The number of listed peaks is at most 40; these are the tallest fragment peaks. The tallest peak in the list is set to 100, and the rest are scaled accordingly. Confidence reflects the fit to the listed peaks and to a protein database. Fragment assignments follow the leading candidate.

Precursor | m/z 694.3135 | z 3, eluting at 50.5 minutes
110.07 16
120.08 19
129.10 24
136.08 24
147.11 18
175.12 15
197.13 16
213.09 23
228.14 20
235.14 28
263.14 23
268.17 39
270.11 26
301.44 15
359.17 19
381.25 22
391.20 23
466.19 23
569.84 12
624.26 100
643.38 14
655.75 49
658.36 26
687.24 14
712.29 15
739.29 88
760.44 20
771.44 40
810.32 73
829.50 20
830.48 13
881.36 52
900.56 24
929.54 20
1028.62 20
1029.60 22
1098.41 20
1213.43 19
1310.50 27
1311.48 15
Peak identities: 624.26 is y5 | 739.29 is y6 | 810.32 is y7 | 881.36 is y8 | 655.75 is y12(2+) | 771.44 is b7 | 268.17 is internal PVA | 235.14 is a2 | 1310.50 is y12 | 270.11 is internal PN[Deamidated]G | 658.36 is b6 | 136.08 is imm(Y) | 391.20 is b3 | 263.14 is b2 | 213.09 is internal PN[Deamidated] | 466.19 is y3 | 381.25 is internal PVAL | 1098.41 is y10 | 228.14 is internal VQ | 1213.43 is y11 | 197.13 is internal PV | 175.12 is y1 | 712.29 is y13(2+)
Hits:
- YVQPVALPN[Deamidated]GC[Carbamidomethyl]AADGTMC[Carbamidomethyl]R | confident
Modified residues: deamidation on N9, carbamidomethylation on C11 and carbamidomethylation on C18
Share of listed intensity explained: 72%
Bond coverage: 12 of 18
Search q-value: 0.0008
Precursor neutral mass: 2079.919 Da

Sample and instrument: Derived from Danio rerio. The sample: material: gastrointestinal tract. Digestion was done with trypsin. Tandem mass spectra were obtained on Q Exactive HF by means of HCD fragmentation.